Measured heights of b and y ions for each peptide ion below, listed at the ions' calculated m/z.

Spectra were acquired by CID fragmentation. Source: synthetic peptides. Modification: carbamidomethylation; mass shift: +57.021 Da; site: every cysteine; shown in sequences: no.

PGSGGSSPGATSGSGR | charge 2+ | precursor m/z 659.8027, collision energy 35
(232.140,20) y2+
(242.114,40) b3+
(299.135,30) b4+
(356.156,50) b5+
(376.194,30) y4+
(395.196,40) y9++
(438.712,50) y10++
(443.188,40) b6+
(463.226,70) y5+
(482.228,30) y11++
(530.221,130) b7+
(564.274,170) y6+
(582.766,30) y14++
(611.276,20) y15++
(627.273,30) b8+
(635.311,160) y7+
(692.332,50) y8+
(755.332,40) b10+
(789.385,999) y9+
(856.380,30) b11+
(876.417,290) y10+
(943.412,20) b12+
(963.449,110) y11+
(1020.470,100) y12+
(1077.492,90) y13+
(1164.524,80) y14+
(1221.545,70) y15+